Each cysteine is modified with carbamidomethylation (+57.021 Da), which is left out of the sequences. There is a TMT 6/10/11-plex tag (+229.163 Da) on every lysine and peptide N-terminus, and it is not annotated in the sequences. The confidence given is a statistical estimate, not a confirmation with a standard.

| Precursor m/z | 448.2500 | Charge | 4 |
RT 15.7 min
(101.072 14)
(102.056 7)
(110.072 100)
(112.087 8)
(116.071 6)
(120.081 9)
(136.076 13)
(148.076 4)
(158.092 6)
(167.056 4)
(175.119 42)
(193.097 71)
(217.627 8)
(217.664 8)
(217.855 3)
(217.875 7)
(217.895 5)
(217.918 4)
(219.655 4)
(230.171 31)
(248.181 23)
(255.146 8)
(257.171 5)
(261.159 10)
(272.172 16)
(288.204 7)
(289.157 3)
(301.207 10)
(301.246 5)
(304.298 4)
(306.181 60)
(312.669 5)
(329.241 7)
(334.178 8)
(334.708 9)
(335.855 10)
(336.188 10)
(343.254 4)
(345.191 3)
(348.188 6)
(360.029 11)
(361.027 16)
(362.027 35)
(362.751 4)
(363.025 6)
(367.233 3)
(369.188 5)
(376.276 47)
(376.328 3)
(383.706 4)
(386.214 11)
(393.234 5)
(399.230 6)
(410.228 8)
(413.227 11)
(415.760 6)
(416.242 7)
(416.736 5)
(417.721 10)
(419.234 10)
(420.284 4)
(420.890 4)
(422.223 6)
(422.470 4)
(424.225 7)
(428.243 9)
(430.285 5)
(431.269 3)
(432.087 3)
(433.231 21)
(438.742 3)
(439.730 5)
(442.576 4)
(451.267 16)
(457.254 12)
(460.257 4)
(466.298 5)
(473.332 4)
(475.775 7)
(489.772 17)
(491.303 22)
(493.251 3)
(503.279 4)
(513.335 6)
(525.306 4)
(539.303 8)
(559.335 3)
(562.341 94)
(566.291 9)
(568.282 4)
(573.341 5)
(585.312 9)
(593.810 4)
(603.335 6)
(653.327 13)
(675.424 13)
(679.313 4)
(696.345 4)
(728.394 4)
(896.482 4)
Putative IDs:
#1 YPHTHLVQQANPR, 0.99
Modifications: only the fixed ones; Elemental formula: C77[13C]4H125N24[15N]O21; Explained intensity: 32%; Backbone bonds with an ion: 10 of 12; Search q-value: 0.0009; Protein's organism: Rattus norvegicus; Stretches of unproven order: P2-T4
Annotation: Imm-Q (101.072); Imm-H (110.072); Imm-R-NH3 (112.087); Imm-Y (136.076); y1-NH3 (158.092); y1 (175.119); cleaved tag (230.171); y2-NH3 (255.146); y2 (272.172); b5³⁺ (289.157); y3-NH3 (369.188); y3 (386.214); b1 (393.234); b5-H2O²⁺ (424.225); b5²⁺ (433.231); int THLV (451.267); y4 (457.254); b6²⁺ (489.772); b7²⁺ (539.303); y5-NH3 (568.282); y5 (585.312); b8²⁺ (603.335); y6-NH3 (696.345); b4 (728.394)

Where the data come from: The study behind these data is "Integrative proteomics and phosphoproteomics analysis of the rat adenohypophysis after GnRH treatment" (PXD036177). Sampled organism(s): Rattus norvegicus. The sample: material: adenohypophysis; multiplexed conditions: negative control and GnRH (gonadorelin) treated. The protein sample was treated with trypsin for digestion. MS instrument: Q Exactive HF | fragmentation: HCD.